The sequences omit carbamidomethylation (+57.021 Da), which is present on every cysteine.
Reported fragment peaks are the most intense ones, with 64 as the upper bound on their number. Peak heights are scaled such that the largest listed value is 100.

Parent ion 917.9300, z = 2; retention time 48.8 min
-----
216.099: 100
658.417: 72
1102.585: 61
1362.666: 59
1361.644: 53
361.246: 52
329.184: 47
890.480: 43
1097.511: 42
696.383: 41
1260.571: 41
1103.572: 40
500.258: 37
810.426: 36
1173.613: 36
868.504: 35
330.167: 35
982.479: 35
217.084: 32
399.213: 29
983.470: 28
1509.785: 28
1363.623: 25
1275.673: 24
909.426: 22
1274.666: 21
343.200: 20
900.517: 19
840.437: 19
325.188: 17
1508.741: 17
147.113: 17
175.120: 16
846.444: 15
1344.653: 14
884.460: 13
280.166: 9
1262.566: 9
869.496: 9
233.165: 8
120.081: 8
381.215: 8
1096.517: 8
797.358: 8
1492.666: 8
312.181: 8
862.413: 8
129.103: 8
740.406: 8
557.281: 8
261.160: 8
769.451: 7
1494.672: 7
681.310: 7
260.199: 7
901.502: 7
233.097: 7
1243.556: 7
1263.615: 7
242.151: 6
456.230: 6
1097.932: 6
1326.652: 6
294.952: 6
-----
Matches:
- AGLTMTYDGN[Deamidated]NPVTSHR | very likely
PTMs: deamidation on N10
Formula: C76H119N23O28S
Calculated mass: 1833.8316 Da
Observed mass: 1833.845 Da
Order not fixed by the main ion series: A1-L3, G9-N10, P12-V13
Peak identities:
-----
216.099: 100 = ?
658.417: 72 = ?
1102.585: 61 = ?
1362.666: 59 = ?
1361.644: 53 = ?
361.246: 52 = ?
329.184: 47 = ?
890.480: 43 = ?
1097.511: 42 = y10
696.383: 41 = y6
1260.571: 41 = y11
1103.572: 40 = ?
500.258: 37 = y4
810.426: 36 = y7
1173.613: 36 = ?
868.504: 35 = ?
330.167: 35 = ?
982.479: 35 = y9
217.084: 32 = ?
399.213: 29 = y3
983.470: 28 = ?
1509.785: 28 = ?
1363.623: 25 = ?
1275.673: 24 = ?
909.426: 22 = parent-NH3^2
1274.666: 21 = ?
343.200: 20 = b4
900.517: 19 = ?
840.437: 19 = ?
325.188: 17 = b4-H2O
1508.741: 17 = ?
147.113: 17 = ?
175.120: 16 = y1
846.444: 15 = ?
1344.653: 14 = ?
884.460: 13 = ?
280.166: 9 = ?
1262.566: 9 = ?
869.496: 9 = ?
233.165: 8 = ?
120.081: 8 = ?
381.215: 8 = ?
1096.517: 8 = ?
797.358: 8 = y14^2
1492.666: 8 = y13
312.181: 8 = y2
862.413: 8 = ?
129.103: 8 = ?
740.406: 8 = ?
557.281: 8 = b6-H2O
261.160: 8 = ?
769.451: 7 = ?
1494.672: 7 = ?
681.310: 7 = y12^2
260.199: 7 = ?
901.502: 7 = ?
233.097: 7 = ?
1243.556: 7 = y11-NH3
1263.615: 7 = ?
242.151: 6 = b3
456.230: 6 = b5-H2O
1097.932: 6 = ?
1326.652: 6 = ?
294.952: 6 = ?
-----

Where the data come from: Biological source: Homo sapiens. The experiment used HCD for fragmentation.